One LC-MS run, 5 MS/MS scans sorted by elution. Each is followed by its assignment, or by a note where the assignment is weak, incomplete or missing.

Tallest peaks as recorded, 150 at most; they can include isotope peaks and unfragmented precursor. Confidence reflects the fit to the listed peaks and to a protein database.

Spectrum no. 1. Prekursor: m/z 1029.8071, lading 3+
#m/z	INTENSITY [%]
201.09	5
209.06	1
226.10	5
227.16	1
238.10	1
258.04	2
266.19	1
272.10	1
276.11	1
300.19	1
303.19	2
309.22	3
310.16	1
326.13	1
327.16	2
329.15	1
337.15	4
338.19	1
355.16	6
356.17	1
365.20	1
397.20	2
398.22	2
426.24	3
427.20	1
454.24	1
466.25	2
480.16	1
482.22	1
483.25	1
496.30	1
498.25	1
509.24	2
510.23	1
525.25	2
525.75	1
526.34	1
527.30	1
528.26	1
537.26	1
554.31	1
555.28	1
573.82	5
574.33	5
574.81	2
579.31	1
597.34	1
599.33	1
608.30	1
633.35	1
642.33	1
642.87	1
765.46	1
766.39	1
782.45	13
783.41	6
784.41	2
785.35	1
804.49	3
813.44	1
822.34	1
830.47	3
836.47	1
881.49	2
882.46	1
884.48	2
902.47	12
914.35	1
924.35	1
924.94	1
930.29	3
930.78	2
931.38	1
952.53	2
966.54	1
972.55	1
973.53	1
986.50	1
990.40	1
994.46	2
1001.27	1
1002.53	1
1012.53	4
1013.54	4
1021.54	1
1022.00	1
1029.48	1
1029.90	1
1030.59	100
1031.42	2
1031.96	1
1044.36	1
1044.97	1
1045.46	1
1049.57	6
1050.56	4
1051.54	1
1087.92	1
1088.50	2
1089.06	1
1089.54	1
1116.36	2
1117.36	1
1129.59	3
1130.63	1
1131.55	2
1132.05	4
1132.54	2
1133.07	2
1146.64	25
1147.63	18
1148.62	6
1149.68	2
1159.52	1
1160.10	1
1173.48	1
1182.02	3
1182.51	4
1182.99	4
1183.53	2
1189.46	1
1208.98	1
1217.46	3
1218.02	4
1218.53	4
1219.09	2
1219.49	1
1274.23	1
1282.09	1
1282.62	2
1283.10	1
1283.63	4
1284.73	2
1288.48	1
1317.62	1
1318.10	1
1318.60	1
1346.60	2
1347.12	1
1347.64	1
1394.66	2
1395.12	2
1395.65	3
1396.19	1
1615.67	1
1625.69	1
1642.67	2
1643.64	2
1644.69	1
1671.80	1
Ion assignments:
- 1146.64: y10
- 1147.63: y10 iso1
- 782.45: y6
- 902.47: b19++
- 1049.57: y9
- 783.41: y6 iso1
- 573.82: y10++
- 1218.02: y23++
- 1283.63: y11
- 1182.51: y22++
- 1050.56: y9 iso1
- 930.29: y27+++
- 426.24: a5
- 1129.59: y10-NH3
- 1395.65: y12-NH3
- 1131.55: y21++
- 1284.73: y11 iso1
- 303.19: y2
- 881.49: y7
- 397.20: b4
- 952.53: y8
- 300.19: b3
- 1282.09: y24++
- 554.31: y4
- 836.47: y15++
- 1130.63: y10-NH3 iso1
- 882.46: y7 iso1
- 454.24: b5
- 1317.62: y25++
- 1671.80: y15
Shortlist:
1) VAEPGAEATSSTGEES[Formyl]GSEHPPAVPMHNKR	0.25
2) VAEPGAEATSSTGEESGS[Formyl]EHPPAVPMHNKR	0.20
3) VAEPGAEATSST[Formyl]GEESGSEHPPAVPMHNKR	0.15
4) VAEPGAEATS[Formyl]STGEESGSEHPPAVPMHNKR	0.10
5) something unlisted	0.30
Too few site-determining ions to place the modification firmly.

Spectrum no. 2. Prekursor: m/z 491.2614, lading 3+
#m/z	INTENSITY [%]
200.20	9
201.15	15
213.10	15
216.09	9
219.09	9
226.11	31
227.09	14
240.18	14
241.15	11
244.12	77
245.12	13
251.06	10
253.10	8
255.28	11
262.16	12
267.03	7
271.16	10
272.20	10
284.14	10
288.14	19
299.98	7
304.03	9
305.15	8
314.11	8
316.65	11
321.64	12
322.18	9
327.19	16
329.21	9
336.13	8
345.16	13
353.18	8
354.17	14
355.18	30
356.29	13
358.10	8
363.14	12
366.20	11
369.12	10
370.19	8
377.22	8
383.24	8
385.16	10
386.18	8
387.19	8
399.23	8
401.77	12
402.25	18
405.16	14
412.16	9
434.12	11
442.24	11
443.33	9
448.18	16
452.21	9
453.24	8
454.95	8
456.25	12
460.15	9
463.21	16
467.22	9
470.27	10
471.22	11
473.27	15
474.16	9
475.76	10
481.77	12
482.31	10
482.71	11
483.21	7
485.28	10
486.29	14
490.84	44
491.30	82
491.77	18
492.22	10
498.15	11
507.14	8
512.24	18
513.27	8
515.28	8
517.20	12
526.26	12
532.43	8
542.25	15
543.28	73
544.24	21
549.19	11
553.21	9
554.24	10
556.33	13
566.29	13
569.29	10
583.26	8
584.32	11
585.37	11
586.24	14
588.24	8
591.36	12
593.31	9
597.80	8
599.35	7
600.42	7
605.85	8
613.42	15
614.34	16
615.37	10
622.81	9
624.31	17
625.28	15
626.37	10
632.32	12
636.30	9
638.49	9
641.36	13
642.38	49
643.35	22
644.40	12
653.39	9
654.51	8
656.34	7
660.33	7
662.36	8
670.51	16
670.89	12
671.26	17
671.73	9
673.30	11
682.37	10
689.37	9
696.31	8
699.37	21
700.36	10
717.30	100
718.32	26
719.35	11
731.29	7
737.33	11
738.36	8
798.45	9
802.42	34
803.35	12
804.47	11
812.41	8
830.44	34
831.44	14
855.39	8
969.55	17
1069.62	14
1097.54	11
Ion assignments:
- 717.30: b7
- 244.12: y2
- 543.28: y5
- 642.38: y6
- 830.44: b8
- 226.11: y2-H2O
- 355.18: y3-NH3
- 718.32: b7 iso1
- 643.35: y6 iso1
- 624.31: y6-H2O
- 613.42: y12++
- 486.29: y4
- 831.44: b8 iso1
- 354.17: y3-H2O
- 526.26: y5-NH3
- 670.89: y13++
- 456.25: y9++ or b9-H2O++
- 219.09: a2
- 304.03: b3
- 460.15: b4
- 812.41: y8
- 660.33: b6
Shortlist:
1) MN[Deamidated]GRTVGIVGNQPK	0.80
2) MNGR[Deamidated]TVGIVGNQPK	0.05
Too few site-determining ions to place the modification firmly.
Taxon: Homo sapiens

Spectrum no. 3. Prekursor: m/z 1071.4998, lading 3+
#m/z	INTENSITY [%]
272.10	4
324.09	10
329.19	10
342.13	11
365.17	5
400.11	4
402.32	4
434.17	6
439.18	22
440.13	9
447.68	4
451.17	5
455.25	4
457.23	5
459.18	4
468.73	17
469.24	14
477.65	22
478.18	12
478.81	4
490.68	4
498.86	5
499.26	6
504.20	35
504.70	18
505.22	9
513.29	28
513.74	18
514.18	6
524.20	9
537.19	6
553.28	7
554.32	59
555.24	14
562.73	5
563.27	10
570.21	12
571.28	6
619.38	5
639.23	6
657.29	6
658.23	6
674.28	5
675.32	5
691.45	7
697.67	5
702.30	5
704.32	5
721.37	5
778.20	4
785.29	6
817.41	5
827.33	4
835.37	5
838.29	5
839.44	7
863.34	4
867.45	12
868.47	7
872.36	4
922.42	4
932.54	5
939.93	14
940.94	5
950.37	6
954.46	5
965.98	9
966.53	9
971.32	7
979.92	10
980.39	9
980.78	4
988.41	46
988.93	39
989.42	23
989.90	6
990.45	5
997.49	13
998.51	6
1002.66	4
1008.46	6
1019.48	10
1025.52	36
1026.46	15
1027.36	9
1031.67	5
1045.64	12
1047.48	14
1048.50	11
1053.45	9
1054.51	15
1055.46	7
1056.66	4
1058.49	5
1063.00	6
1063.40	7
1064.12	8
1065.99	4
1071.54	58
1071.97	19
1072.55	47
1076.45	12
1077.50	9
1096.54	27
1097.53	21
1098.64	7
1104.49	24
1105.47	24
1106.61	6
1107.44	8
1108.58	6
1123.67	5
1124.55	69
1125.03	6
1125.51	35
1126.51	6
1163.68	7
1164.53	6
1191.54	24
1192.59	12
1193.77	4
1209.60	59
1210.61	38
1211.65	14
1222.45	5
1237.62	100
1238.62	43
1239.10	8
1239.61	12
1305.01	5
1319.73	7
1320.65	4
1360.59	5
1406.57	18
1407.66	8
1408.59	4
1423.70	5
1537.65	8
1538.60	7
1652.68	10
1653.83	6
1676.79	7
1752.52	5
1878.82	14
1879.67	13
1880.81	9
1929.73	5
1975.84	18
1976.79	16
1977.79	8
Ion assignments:
- 1237.62: b11
- 1124.55: b10
- 554.32: y5
- 988.41: y19++
- 1238.62: b11 iso1
- 1025.52: b9
- 513.29: b9++ or y15+++
- 1096.54: a10
- 1191.54: y12
- 1104.49: y11
- 477.65: b8++
- 439.18: y4-H2O
- 1406.57: y14
- 1975.84: y19
- 1976.79: y19 iso1
- 1026.46: b9 iso1
- 1878.82: y18
- 555.24: y5 iso1
- 1047.48: y10
- 939.93: y18++
- 997.49: a9
- 1879.67: y18 iso1
- 867.45: b7
- 1192.59: y12 iso1
- 1048.50: y10 iso1
- 979.92: y19-NH3++ or y19-H2O++
- 1652.68: y16
- 563.27: b10++
- 329.19: y3
- 524.20: y10++
- 440.13: y4-H2O iso1
- 1537.65: y15
- 1407.66: y14 iso1
- 1319.73: y13
- 839.44: a7
- 1538.60: y15 iso1
- 868.47: b7 iso1
- 691.45: y6
- 434.17: b7++
- 1008.46: b9-NH3
- 1653.83: y16 iso1
- 721.37: b6-NH3
- 835.37: y8
- 457.23: y4
- 954.46: b8
- 817.41: y8-H2O
- 365.17: b3
- 619.38: b11++
- 1320.65: y13 iso1
- 272.10: y2
Shortlist:
1) AHREMLESAVLPPEDMSQSGPS[Formyl]GSHPQGPR	0.40
2) AHREMLESAVLPPEDMSQSGPSGS[Formyl]HPQGPR	0.40
3) AHREMLESAVLPPEDMSQS[Formyl]GPSGSHPQGPR	0.05
4) something unlisted	0.15
Too few site-determining ions to place the modification firmly.
Taxon: Homo sapiens

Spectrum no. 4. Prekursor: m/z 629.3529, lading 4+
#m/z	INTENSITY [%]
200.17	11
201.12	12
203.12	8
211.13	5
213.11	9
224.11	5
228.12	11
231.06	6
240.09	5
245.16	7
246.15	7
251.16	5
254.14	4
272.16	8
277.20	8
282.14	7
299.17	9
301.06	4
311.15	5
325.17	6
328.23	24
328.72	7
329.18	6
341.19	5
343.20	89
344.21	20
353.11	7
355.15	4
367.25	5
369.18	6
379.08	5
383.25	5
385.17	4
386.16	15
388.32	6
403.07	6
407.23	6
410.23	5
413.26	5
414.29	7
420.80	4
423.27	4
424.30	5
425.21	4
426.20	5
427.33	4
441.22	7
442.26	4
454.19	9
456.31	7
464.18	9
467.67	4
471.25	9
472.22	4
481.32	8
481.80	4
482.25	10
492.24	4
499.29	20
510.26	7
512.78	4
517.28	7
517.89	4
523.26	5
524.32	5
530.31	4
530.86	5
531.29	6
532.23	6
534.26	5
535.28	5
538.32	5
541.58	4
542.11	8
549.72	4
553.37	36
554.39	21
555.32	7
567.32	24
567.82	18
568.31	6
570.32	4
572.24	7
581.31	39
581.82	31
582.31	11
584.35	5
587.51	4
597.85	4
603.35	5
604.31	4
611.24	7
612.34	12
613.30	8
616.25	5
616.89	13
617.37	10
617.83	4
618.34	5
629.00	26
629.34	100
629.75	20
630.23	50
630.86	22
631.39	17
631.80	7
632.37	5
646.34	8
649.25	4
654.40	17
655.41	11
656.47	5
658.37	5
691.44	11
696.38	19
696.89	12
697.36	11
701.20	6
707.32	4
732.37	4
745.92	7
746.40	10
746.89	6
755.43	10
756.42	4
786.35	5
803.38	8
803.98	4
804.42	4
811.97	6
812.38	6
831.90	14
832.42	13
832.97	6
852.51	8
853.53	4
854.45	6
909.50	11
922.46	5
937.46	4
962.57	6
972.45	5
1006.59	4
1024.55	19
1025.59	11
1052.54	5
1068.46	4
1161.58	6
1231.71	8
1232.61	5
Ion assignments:
- 343.20: y3
- 581.31: b10++
- 553.37: y5
- 328.23: b3
- 696.38: b12++
- 1024.55: y10 or b9
- 654.40: y6
- 831.90: b15++
- 200.17: b2
- 909.50: y9
- 228.12: y2-H2O
- 691.44: b6
- 746.40: y14++ or b13++
- 755.43: y7
- 277.20: y5++
- 803.38: b14++
- 852.51: y8
- 441.22: b4
- 456.31: y4
- 1161.58: b10
- 854.45: b7
- 311.15: b3-NH3
- 423.27: b4-H2O
- 756.42: y7 iso1
- 853.53: y8 iso1
Shortlist:
1) AQKLLHYLGHVMVN[Deamidated]GPTTPIPVK	0.40
2) something unlisted	0.60

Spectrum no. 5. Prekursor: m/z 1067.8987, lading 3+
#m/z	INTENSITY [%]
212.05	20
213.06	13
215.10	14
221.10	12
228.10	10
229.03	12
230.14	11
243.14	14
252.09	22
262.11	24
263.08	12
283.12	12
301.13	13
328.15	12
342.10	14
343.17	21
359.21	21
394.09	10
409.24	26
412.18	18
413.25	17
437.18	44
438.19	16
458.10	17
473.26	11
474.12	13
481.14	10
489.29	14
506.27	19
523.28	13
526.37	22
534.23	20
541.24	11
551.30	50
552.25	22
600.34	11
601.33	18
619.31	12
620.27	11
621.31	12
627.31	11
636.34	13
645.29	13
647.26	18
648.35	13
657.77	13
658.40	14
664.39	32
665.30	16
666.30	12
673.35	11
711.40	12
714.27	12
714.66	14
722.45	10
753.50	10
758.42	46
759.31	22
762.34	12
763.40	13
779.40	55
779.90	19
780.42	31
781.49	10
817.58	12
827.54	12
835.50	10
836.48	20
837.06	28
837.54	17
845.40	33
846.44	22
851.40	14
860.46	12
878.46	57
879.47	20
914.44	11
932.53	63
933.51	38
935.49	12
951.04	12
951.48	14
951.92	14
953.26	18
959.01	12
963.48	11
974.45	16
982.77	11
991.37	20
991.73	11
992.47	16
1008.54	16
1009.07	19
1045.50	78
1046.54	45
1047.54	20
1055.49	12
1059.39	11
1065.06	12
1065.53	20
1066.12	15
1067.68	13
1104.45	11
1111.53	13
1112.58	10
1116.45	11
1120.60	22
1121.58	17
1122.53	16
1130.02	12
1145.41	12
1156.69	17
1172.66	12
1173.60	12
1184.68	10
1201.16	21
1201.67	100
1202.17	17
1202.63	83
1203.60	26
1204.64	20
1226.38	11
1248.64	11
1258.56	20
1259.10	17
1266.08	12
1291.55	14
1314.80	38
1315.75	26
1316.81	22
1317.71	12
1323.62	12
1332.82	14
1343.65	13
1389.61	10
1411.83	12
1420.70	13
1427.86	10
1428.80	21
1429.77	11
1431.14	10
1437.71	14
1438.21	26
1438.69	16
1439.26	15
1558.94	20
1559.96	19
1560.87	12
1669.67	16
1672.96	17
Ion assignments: none
Shortlist: unassigned

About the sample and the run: The sample was prepared from Homo sapiens. Proximity labeling with split TurboID in HEK293A cells co-transfected with NTD-RRP1B and CTD-PP1g, labeled with biotin for 4 h, to identify proteins near the RRP1B–PP1γ complex. Biotinylated proteins were affinity-purified and either digested on-bead or separated by SDS-PAGE. Sample details: strain: HEK293A; material: cells; genotype: co-transfected NTD-RRP1B and CTD-PP1g split TurboID; treatment: biotin labeling; time: 4 h biotin labeling; extract: streptavidin affinity purification, on-bead digestion. Digestion was done with trypsin. Instrument and fragmentation method: LTQ Orbitrap, HCD. Expect fragment mass errors of up to 0.5 m/z.